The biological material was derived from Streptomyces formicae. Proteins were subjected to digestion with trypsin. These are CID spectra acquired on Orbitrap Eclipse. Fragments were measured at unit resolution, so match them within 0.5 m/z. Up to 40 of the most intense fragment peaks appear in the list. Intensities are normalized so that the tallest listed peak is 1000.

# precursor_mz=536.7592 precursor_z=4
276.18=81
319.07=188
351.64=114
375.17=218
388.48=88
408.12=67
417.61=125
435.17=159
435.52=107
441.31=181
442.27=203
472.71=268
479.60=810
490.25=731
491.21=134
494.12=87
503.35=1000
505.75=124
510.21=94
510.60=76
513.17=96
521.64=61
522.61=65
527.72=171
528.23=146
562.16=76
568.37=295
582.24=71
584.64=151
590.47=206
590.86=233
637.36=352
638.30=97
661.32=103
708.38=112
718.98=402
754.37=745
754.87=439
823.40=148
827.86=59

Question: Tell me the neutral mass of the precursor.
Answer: In daltons, 2143.008, from (m/z − 1.00728) × 4.

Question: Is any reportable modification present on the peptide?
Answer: Yes, the following: a TMTpro tag on the N-terminus.

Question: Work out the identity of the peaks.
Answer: 276.18 y(2) | 375.17 y(3) | 490.25 y(4) | 637.36 y(5) | 708.38 y(6) | 823.40 y(7) | 442.27 b(1) | 582.24 b(7)++ | 661.32 b(9)++ | 718.98 b(10)++ | 479.60 b(10)+++ | 754.37 b(11)++ | 503.35 b(11)+++ | 827.86 b(12)++ | 590.86 b(13)+++ | 638.30 y(5) isotope

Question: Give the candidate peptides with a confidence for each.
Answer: [TMTpro]-HPDWHGESADAFDVTR 0.99

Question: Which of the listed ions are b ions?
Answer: b1, b7, b9, b10, b11, b12 and b13.

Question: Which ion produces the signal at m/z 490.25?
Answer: What appears at m/z 490.25 is y(4), namely the last 4 residues (DVTR), charge 1+.